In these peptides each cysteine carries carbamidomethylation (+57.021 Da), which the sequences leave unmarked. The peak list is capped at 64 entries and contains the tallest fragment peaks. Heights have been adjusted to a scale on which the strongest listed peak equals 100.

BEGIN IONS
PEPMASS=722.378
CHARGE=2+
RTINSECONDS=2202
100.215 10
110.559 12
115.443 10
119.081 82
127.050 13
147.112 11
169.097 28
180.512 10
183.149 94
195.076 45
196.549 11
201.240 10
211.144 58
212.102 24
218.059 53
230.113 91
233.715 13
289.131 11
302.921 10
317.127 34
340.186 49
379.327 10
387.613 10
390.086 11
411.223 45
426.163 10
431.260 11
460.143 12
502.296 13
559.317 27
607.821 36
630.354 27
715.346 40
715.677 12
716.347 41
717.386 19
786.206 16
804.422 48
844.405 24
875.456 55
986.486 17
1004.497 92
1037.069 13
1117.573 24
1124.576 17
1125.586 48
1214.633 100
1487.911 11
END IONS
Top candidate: TQPLEASSAGAGNLK
Certainty: 0.99
Mods: none
Theoretical neutral mass: 1442.7365 Da
Cleavages seen: 11 of 14
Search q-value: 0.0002
Protein: Hematopoietic cell-specific Lyn substrate 1 (hcls1, A0A671W328)
Protein positions: 297-311
Protein's organism: Sparus aurata
Peak annotations: y1 (147.112); int. PL-CO (183.149); int. PL (211.144); b2-H2O (212.102); b2 (230.113); int. PLE (340.186); int. PLEA (411.223); y4 (431.260); y5 (502.296); y6 (559.317); y13^2 (607.821); y7 (630.354); y8 (717.386); y9 (804.422); y10 (875.456); y11-H2O (986.486); y11 (1004.497); y12 (1117.573); y13 (1214.633)

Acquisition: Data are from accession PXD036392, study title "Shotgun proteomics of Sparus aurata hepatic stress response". Material from Sparus aurata was analysed. Proteolytic enzyme: trypsin. The data come from Q Exactive.